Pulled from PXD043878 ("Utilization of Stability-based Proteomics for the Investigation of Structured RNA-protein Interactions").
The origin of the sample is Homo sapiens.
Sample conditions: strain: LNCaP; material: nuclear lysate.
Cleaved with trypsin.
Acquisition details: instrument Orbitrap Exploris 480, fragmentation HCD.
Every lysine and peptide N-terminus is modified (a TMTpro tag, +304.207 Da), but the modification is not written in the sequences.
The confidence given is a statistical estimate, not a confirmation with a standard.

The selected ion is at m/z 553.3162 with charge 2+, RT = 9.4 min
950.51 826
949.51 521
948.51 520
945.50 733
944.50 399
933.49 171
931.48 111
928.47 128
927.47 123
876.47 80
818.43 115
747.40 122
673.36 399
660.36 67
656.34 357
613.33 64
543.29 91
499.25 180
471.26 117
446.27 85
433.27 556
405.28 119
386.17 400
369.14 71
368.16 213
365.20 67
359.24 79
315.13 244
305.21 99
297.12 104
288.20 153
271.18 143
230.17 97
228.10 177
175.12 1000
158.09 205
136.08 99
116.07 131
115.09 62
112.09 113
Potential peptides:
  QP(+15.99)NSAIR: fair
Peak identities:
imm. R-NH3: 112.09
y1-NH3: 158.09
y1: 175.12
y2-NH3: 271.18
y2: 288.20
P(+15.99)NS-H2O internal: 297.12
intact tag: 305.21
P(+15.99)NS internal: 315.13
y3: 359.24
P(+15.99)NSA internal: 386.17
a1: 405.28
b1: 433.27
y4: 446.27
P(+15.99)NSAI internal: 499.25
y5-NH3: 543.29
y6-NH3: 656.34
b3: 660.36
y6: 673.36
b4: 747.40
b5: 818.43